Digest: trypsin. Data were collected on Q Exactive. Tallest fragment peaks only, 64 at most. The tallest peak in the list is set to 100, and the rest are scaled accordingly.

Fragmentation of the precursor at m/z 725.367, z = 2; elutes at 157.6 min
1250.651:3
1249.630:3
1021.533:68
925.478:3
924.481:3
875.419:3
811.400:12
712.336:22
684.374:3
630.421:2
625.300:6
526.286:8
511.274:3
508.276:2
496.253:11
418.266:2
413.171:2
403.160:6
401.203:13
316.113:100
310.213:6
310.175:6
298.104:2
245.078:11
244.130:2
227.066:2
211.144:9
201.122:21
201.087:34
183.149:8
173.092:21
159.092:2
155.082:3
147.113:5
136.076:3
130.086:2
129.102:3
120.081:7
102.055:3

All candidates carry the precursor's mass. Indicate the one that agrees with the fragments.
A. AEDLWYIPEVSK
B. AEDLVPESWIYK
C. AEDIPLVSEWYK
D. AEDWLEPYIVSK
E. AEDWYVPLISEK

C, peptide AEDIPLVSEWYK.

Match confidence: 0.99
Matched peaks:
y_1	147.113
y_2	310.175
y_3	496.253
y_4	625.300
y_5	712.336
y_6	811.400
y_7	924.481
y_8	1021.533
y_8^2	511.274
y_10	1249.630
b_2	201.087
b_3	316.113
y_1-18	129.102
y_1-17	130.086
b_3-18	298.104
a_2	173.092
int IP-28	183.149
int IP	211.144
int ED-18	227.066
int ED	245.078
int PLV	310.213
int SEW	403.160
int PLVSE	526.286
E immonium	102.055
Y immonium	136.076
W immonium	159.092
y_7 13C	925.478